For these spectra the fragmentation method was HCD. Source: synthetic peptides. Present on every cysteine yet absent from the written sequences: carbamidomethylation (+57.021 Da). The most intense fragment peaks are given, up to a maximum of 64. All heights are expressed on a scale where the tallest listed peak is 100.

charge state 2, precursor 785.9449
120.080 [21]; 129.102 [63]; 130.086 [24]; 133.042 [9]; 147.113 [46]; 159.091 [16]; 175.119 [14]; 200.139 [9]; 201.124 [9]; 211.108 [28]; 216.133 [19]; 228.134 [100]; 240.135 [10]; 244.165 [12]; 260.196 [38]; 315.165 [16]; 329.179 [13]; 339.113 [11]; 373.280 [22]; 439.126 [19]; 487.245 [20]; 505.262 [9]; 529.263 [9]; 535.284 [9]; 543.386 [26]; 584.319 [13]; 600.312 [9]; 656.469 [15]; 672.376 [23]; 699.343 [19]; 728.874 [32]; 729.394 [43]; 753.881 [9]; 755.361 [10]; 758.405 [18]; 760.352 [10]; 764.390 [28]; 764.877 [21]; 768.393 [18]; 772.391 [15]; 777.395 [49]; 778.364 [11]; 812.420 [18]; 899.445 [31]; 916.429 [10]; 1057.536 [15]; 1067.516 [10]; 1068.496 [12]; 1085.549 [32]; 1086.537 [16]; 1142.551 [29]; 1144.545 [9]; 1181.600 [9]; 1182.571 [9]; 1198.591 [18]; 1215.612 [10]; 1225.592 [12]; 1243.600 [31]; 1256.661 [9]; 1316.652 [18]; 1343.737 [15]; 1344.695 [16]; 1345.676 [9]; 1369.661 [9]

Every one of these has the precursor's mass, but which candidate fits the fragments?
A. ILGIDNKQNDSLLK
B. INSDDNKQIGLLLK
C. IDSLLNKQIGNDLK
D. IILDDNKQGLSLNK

B, i.e. INSDDNKQIGLLLK.

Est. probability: 99%
Fragment ions: y1 (147.11), y2 (260.20), y3 (373.28), y5 (543.39), y6 (656.47), y12 (1343.74), y12(2+) (672.38), y13(2+) (729.39), b2 (228.13), b3 (315.17), b11 (1198.59), y1-H2O (129.10), y1-NH3 (130.09), b2-NH3 (211.11), b10-H2O (1067.52), b10-NH3 (1068.50), a2 (200.14)